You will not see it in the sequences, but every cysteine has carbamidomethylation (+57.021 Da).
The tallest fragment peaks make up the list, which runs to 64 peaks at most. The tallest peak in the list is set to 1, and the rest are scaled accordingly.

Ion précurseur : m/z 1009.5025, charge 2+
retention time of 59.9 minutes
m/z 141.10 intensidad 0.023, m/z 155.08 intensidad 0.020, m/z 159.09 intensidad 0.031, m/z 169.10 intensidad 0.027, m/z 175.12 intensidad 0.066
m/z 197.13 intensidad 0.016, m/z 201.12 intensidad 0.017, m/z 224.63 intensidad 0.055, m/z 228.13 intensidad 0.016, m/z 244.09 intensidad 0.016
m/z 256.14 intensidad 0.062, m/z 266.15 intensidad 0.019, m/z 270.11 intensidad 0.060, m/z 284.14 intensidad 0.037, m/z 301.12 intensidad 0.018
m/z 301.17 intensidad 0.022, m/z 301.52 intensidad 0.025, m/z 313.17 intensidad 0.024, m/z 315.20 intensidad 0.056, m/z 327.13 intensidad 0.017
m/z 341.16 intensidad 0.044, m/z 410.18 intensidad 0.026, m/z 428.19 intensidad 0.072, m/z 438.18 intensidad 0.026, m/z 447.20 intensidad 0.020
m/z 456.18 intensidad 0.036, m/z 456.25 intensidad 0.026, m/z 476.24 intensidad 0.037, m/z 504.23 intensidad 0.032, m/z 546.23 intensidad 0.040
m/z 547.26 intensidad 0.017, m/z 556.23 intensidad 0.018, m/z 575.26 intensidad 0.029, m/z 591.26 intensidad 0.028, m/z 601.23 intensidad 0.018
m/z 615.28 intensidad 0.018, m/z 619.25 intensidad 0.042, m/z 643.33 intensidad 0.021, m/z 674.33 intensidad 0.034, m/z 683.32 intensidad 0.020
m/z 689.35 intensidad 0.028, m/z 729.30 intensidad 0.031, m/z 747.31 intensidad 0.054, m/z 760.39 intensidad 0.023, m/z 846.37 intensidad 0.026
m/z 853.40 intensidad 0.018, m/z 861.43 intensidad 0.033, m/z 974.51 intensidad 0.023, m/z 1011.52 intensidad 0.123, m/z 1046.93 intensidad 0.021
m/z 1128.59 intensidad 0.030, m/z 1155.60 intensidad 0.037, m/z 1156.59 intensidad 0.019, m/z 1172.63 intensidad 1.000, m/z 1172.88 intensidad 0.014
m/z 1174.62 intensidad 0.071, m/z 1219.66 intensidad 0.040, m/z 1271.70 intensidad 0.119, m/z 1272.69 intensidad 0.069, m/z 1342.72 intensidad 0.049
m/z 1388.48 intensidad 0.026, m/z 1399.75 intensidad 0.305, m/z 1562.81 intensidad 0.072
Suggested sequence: DGPWYGAVPTLTAAAAATER
Reliability: 99%
Modifications: none | Molecular formula: C90H136N24O29 | Intensity explained: 70% | Bond coverage: 12 of 19 | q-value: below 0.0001 | Protein match: LLM class flavin-dependent oxidoreductase (OGH68_18330, A0ABY6IBB3) | Protein positions: 45-64 | Species: Streptomyces peucetius | Precursor neutral mass: 2016.990 Da | Residues the ladder does not order: D1-P3, P9-T10, A17-E19
What each peak is: 155.08 [int. GP], 159.09 [imm. W], 175.12 [y1+], 197.13 [int. VP], 228.13 [int. GAV], 256.14 [int. PW-CO], 270.11 [b3+], 284.14 [int. PW], 341.16 [int. GPW], 428.19 [a4+], 438.18 [b4-H2O+], 447.20 [int. PWY], 456.18 [b4+], 476.24 [y4+], 601.23 [b5-H2O+], 619.25 [b5+], 674.33 [int. PWYGAV], 689.35 [y7+], 729.30 [b7-H2O+], 747.31 [b7+], 760.39 [y8+], 846.37 [b8+], 861.43 [y9+], 974.51 [y10+], 1155.60 [y12-NH3+], 1172.63 [y12+], 1271.70 [y13+], 1342.72 [y14+], 1399.75 [y15+], 1562.81 [y16+]

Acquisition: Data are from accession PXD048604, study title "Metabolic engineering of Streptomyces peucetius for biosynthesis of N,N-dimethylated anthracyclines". The origin of the sample is Streptomyces peucetius subsp. caesius. enzyme=trypsin. The peptide ions were fragmented by HCD; the mass spectrometer was Q Exactive HF.